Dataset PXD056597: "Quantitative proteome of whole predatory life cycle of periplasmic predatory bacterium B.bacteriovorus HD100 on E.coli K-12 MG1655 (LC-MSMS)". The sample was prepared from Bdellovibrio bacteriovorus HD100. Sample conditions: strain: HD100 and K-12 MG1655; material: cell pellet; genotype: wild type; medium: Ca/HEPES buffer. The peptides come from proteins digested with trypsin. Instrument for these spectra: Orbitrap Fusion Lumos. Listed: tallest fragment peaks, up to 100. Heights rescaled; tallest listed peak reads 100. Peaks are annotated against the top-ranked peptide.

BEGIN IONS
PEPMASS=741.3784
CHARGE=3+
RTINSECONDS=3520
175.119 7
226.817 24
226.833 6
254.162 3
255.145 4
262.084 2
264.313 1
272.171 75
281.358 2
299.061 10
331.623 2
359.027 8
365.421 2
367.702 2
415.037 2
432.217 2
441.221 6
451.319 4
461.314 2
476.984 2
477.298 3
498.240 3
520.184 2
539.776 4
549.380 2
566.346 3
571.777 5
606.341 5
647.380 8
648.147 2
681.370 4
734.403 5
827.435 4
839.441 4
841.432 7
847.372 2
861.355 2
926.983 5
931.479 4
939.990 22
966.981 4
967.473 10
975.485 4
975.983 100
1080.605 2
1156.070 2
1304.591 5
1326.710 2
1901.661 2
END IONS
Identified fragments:
mz,ion
367.702,y4-H2O(2+)
451.319,y1
477.298,b2
566.346,y2
606.341,b3
681.370,y3
734.403,b4
839.441,y5
931.479,b6-CH4SO
Best match: [TMTpro]-TAEQM[Oxidation]NFAGLSADDK[TMTpro]
How sure: 0.90
Runners-up: none
Mods: a TMTpro tag on the N-terminus, oxidation on M5 and a TMTpro tag on K15; Formula: C82[13C]14H154N20[15N]4O33S; Theoretical neutral mass: 2221.1182 Da; Error: -2.2 ppm; Explained intensity: 8%; Cleavages seen: 7 of 14; Protein match: Adventurous gliding motility protein U (Bd2374, Q6MKL4); Location: 644-658; Organism: Bdellovibrio bacteriovorus; Observed mass: 2221.113 Da